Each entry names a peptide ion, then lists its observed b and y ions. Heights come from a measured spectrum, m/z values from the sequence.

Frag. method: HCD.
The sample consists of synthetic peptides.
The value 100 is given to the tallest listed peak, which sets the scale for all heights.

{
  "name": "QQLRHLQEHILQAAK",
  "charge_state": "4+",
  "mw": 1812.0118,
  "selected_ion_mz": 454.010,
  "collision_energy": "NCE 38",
  "Mz": [147.113,218.150,257.124,265.668,289.187,384.224,388.730,390.740,417.246,452.759,455.261,517.281,526.310,530.330,585.810,642.352,643.414,663.369,698.894,776.453,780.473,904.511,1033.554],
  "y": [100,54,4,2,63,9,12,3,31,7,16,12,8,60,44,8,14,9,10,11,6,6,24],
  "ann": ["y1","y2","b2","y5 2+","y3","y10 3+","b6 2+","y7 2+","y4","b7 2+","y8 2+","b8 2+","b4","y5","b9 2+","b10 2+","y6","b5","b11 2+","b6","y7","b7","b8"]
}

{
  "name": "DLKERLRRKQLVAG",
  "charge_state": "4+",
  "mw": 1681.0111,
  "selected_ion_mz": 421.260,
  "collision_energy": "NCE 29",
  "Mz": [147.076,229.118,441.937,456.275,479.632,485.307,486.256,512.655,523.002,534.325,536.334,662.402,718.944,768.478],
  "y": [17,1,2,1,15,9,1,99,2,1,100,1,2,2],
  "ann": ["y2","b2","b10 3+","b7 2+","b11 3+","y12 3+","b4","b12 3+","y13 3+","b8 2+","b13 3+","b10 2+","b11 2+","b12 2+"]
}

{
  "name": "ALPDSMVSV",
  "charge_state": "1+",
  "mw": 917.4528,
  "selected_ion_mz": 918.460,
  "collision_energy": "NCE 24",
  "Mz": [185.128,205.118,282.181,304.187,397.208,435.227,484.240,522.259,615.281,714.349,734.339,801.381,847.423],
  "y": [1,1,1,1,2,2,7,3,36,87,100,21,1],
  "ann": ["b2","y2","b3","y3","b4","y4","b5","y5","b6","b7","y7","b8","y8"]
}

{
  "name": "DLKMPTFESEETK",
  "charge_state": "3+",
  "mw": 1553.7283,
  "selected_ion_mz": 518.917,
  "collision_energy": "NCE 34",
  "Mz": [147.113,229.118,248.160,297.142,343.681,357.213,377.203,435.198,488.254,506.246,534.248,585.307,593.278,663.816,722.320,833.423,869.389,970.436,1067.489],
  "y": [100,35,54,3,3,21,20,2,57,15,10,6,81,3,49,6,27,3,8],
  "ann": ["y1","b2","y2","y5 2+","b6 2+","b3","y3","y7 2+","b4","y4","y9 2+","b5","y5","y11 2+","y6","b7","y7","y8","y9"]
}

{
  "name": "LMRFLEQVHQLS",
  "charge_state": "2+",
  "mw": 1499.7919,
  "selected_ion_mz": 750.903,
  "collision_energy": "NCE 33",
  "Mz": [106.050,110.071,219.134,245.132,347.193,395.718,401.233,459.747,484.251,509.281,548.301,577.811,583.320,641.840,661.385,698.382,711.378,790.428,918.487,1017.555,1154.614,1282.672],
  "y": [5,55,1,1,5,2,6,10,16,4,3,63,2,100,4,20,1,18,36,80,31,1],
  "ann": ["y1","immonium H","y2","b2","y3","b6 2+","b3","b7 2+","y4","b8 2+","b4","b9 2+","y5","b10 2+","b5","b11 2+","y6","b6","b7","b8","b9","b10"]
}

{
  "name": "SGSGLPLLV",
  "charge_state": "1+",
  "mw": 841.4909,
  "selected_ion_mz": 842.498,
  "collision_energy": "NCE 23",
  "Mz": [231.170,232.093,289.114,344.254,402.198,441.307,499.251,554.391,611.413,612.335,698.445,725.419,755.466],
  "y": [3,1,1,1,10,100,4,2,1,22,1,39,1],
  "ann": ["y2","b3","b4","y3","b5","y4","b6","y5","y6","b7","y7","b8","y8"]
}

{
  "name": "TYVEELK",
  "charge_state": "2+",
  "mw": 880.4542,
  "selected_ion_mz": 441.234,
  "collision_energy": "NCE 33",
  "Mz": [147.113,260.197,265.118,389.239,390.711,493.229,518.282,617.350,780.414],
  "y": [25,35,25,15,3,3,29,100,18],
  "ann": ["y1","y2","b2","y3","y6 2+","b4","y4","y5","y6"]
}

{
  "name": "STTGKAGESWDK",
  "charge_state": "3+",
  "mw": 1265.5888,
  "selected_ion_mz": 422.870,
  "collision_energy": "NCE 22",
  "Mz": [147.113,189.087,262.140,268.129,396.680,410.196,448.219,460.727,489.238,535.251,539.762,560.749,590.286,664.294,721.315,792.352,920.447],
  "y": [2,14,1,1,1,1,1,3,13,3,100,1,9,1,3,5,1],
  "ann": ["y1","b2","y2","y4 2+","y7 2+","b9 2+","y3","y8 2+","y9 2+","y4","y10 2+","b11 2+","y11 2+","y5","y6","y7","y8"]
}

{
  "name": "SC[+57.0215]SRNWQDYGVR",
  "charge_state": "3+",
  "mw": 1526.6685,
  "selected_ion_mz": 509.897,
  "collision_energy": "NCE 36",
  "Mz": [175.119,248.070,274.187,331.209,396.166,491.203,494.272,605.246,609.299,640.810,720.826,737.358,791.325,923.437],
  "y": [60,7,6,28,5,5,100,24,60,54,14,21,6,5],
  "ann": ["y1","b2","y2","y3","b6 2+","b4","y4","b5","y5","y10 2+","y11 2+","y6","b6","y7"]
}

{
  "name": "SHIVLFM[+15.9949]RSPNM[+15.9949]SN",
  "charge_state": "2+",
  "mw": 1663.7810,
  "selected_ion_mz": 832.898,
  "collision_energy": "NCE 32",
  "Mz": [133.061,220.093,225.098,338.182,367.128,437.251,544.289,550.335,578.224,649.837,665.256,697.403,720.852,723.355,789.382,821.357,968.392,1000.540,1087.572,1115.461,1228.545,1298.667,1327.613,1440.697],
  "y": [1,1,100,71,2,27,2,8,5,3,1,4,1,2,1,5,4,1,3,9,8,2,9,4],
  "ann": ["y1","y2","b2","b3","y3","b4","b9 2+","b5","y5","b11 2+","y6","b6","y12 2+","b12 2+","y13 2+","y7","y8","b8","b9","y9","y10","b11","y11","y12"]
}

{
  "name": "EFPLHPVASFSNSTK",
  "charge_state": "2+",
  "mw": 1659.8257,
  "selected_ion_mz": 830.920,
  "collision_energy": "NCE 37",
  "Mz": [147.113,248.160,277.118,335.193,374.171,449.235,487.255,536.267,587.796,624.314,683.336,721.367,770.368,841.405,940.473,978.504,1037.526,1174.585,1212.605,1287.669],
  "y": [23,22,55,22,22,19,5,35,6,13,16,2,21,37,12,2,100,7,2,2],
  "ann": ["y1","y2","b2","y3","b3","y4","b4","y5","y11 2+","b5","y6","b6","y7","y8","y9","b9","y10","y11","b11","y12"]
}

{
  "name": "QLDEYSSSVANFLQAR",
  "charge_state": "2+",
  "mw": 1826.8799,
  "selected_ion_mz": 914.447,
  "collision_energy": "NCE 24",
  "Mz": [175.119,242.150,246.156,357.177,374.215,486.219,487.299,590.309,634.367,649.283,671.841,736.315,748.410,793.876,819.447,823.347,850.418,910.379,918.516,1005.548,1009.447,1080.484,1092.580,1179.612,1194.527,1341.596,1342.675,1454.680,1471.718,1582.738,1586.745,1653.776,1699.829],
  "y": [11,22,21,11,31,24,26,1,23,18,4,8,43,1,100,4,3,5,37,44,4,4,57,94,2,3,39,4,17,2,35,1,1],
  "ann": ["y1","b2","y2","b3","y3","b4","y4","y11 2+","y5","b5","y12 2+","b6","y6","y14 2+","y7","b7","y15 2+","b8","y8","y9","b9","b10","y10","y11","b11","b12","y12","b13","y13","b14","y14","b15","y15"]
}

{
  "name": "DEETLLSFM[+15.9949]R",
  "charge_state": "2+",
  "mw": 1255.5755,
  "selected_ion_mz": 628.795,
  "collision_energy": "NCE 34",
  "Mz": [175.119,245.077,322.154,335.173,374.119,391.715,469.223,475.167,556.255,588.251,669.339,701.335,782.423,883.471,1012.513],
  "y": [18,100,7,1,31,1,17,22,71,3,58,1,21,17,8],
  "ann": ["y1","b2","y2","y5 2+","b3","y6 2+","y3","b4","y4","b5","y5","b6","y6","y7","y8"]
}

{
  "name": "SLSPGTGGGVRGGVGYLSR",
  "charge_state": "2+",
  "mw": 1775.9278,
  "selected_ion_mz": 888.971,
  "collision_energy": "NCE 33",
  "Mz": [175.119,201.123,262.151,288.155,375.235,617.836,701.857,745.397,751.410,788.913,808.431,969.511,1602.823],
  "y": [88,93,10,9,14,14,13,100,13,45,42,34,17],
  "ann": ["y1","b2","y2","b3","y3","y13 2+","b16 2+","y16 2+","y7","y17 2+","y8","b11","b18"]
}